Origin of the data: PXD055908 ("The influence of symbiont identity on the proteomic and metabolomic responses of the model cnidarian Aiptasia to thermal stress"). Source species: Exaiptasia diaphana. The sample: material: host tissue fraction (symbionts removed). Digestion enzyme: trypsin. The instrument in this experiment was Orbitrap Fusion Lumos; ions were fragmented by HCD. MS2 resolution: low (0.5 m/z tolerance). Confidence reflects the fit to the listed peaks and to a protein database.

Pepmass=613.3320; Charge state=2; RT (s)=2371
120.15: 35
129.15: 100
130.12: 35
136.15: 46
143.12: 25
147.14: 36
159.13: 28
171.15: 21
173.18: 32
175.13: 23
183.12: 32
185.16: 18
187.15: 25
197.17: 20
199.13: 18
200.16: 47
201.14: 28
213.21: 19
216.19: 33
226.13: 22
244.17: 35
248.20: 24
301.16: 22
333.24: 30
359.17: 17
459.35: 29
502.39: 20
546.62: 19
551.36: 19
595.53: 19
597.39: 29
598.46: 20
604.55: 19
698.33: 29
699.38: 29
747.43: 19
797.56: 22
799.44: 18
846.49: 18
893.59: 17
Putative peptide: KPDINLPDWK - 90%
Formula: C57H88N14O16
Precursor mass error: -0.7 ppm
Bonds covered: 3 of 9
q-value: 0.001
Stretches of unproven order: K1-P2, D3-D8
Peak labels:
129.15  y1-H2O
147.14  y1
159.13  immonium W
226.13  b2
333.24  y2
551.36  b5-NH3
604.55  prec-H2O++
893.59  b8